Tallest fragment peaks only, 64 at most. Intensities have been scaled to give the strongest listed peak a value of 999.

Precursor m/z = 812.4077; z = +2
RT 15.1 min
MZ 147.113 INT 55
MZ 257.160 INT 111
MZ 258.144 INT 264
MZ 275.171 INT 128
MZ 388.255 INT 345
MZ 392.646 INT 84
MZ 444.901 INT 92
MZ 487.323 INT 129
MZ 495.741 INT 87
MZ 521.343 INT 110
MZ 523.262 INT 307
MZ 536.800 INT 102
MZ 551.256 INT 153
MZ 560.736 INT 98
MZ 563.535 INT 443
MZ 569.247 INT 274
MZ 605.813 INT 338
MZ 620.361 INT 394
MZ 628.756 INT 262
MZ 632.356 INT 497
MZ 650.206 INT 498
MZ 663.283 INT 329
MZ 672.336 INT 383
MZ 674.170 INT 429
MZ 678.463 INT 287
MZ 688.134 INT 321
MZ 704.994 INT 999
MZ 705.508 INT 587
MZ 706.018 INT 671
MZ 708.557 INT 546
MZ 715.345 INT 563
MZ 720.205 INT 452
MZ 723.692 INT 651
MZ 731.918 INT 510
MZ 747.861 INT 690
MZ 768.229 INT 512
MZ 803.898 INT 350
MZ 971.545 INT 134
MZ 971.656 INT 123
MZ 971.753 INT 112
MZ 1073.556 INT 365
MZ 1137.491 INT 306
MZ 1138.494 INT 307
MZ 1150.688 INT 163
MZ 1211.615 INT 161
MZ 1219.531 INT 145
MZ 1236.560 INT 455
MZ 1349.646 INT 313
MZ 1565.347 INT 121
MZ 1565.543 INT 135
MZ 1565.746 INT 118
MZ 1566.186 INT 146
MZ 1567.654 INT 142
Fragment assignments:
147.113,y_1
257.160,y_2-18
258.144,y_2-17
275.171,y_2
388.255,y_3
487.323,y_4
523.262,a_5
551.256,b_5
560.736,b_10-17^2
569.247,b_10^2
605.813,y_10^2
803.898,parent-17^2
1073.556,y_9
1137.491,b_10
1138.494,b_10 13C
1219.531,b_11-17
1236.560,b_11
1349.646,b_12
Potential peptides:
1. IDNAHNTNQEVLQK, probability 90%
PTMs: none
Molecular formula: C67H110N22O25
Precursor error: -0.2 ppm
Explained intensity: 27%
Bond coverage: 6 of 13
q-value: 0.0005
Order taken from the database: I1-A4, N6-E10

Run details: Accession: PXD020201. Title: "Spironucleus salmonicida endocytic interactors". The sample derives from Spironucleus salmonicida. Proteolysis: trypsin. The instrument was Orbitrap Fusion Lumos.